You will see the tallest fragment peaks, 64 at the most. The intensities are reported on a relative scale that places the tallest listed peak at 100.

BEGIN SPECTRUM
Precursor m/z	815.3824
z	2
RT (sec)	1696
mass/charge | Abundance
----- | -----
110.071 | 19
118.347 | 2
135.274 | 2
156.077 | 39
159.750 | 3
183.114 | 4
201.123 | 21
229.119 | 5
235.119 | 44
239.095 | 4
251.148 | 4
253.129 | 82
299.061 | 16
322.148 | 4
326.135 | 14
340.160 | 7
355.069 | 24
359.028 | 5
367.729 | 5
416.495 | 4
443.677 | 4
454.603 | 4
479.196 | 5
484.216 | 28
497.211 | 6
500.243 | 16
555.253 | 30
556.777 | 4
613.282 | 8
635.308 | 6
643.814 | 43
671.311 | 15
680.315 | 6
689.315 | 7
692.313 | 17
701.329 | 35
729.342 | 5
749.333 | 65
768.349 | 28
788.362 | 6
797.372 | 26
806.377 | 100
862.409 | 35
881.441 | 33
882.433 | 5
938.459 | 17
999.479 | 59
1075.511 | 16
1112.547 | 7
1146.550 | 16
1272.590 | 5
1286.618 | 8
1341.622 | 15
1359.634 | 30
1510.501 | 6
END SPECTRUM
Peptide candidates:
#1 EVN[Deamidated]SSLHLGHAGSSPH - 0.99
Mods: deamidation on N3 | Chemical formula: C68H104N22O25 | Precursor mass error: -2.5 ppm | Matched intensity: 84% | Protein match: Chromaffin granule amine transporter (SLC18A1, P54219) | Position in protein: 56-71
Assigned peaks:
156.077,y1
253.129,y2
340.160,y3
484.216,y5
555.253,y6
692.313,y7
749.333,y8
862.409,y9
999.479,y10
500.243,y10²⁺
1112.547,y11
556.777,y11²⁺
1286.618,y13
643.814,y13²⁺
701.329,y14²⁺
229.119,b2
768.349,b7
881.441,b8
938.459,b9
1075.511,b10
1146.550,b11
689.315,b14²⁺
235.119,y2-H2O
322.148,y3-H2O
326.135,b3-H2O
613.282,b6-H2O
1272.590,b13-H2O
1359.634,b14-H2O
680.315,b14-H2O²⁺
729.342,b15-NH3²⁺
201.123,a2
806.377,precursor-H2O²⁺
251.148,internal LH
110.071,immonium H

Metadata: Derived from Homo sapiens. Precursor fragmentation: HCD.